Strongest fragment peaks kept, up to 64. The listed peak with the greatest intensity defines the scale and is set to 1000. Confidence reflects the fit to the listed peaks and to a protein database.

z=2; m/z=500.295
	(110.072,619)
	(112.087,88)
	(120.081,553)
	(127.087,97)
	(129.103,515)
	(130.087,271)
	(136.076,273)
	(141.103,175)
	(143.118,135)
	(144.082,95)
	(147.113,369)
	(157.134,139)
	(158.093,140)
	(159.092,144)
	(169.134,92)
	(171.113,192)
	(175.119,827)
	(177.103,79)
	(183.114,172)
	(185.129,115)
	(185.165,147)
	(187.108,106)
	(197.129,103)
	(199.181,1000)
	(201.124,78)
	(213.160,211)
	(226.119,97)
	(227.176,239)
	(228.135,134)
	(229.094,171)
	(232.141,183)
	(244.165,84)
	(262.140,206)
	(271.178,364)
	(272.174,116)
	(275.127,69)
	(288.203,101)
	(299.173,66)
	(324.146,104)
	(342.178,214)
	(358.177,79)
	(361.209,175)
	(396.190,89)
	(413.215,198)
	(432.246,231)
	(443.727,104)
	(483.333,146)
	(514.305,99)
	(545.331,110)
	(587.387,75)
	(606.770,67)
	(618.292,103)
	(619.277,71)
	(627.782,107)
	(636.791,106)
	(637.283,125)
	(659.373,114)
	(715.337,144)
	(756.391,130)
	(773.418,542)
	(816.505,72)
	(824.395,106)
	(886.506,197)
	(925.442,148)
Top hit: LLNNLAVDK
Assignment confidence: 0.99
Competing matches: nothing close
Formula: C44H78N12O14
Backbone bonds with an ion: 8 of 8
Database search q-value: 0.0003
Neutral mass: 998.575 Da
Annotation: 129.10: y(1)-H2O, 130.09: y(1)-NH3, 147.11: y(1), 199.18: a(2), 227.18: b(2), 262.14: y(2), 299.17: internal-NLA, 342.18: internal-LNN, 361.21: y(3), 413.22: internal-NNLA, 432.25: y(4), 545.33: y(5), 659.37: y(6), 756.39: y(7)-NH3, 773.42: y(7), 886.51: y(8)

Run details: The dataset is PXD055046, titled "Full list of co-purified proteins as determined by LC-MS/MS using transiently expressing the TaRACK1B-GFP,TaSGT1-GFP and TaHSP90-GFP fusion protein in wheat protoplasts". Species of origin: Triticum aestivum. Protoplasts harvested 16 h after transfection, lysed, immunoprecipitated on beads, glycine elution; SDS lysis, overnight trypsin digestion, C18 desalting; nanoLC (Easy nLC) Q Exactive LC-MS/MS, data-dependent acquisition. The sample: material: protoplasts; genotype: transient expression of TaSGT1-GFP; treatment: bait TaSGT1-GFP; time: 16 h after transfection; extract: immunoprecipitation eluate. Peptides were produced with trypsin as the protease. MS2 fragmentation method: HCD.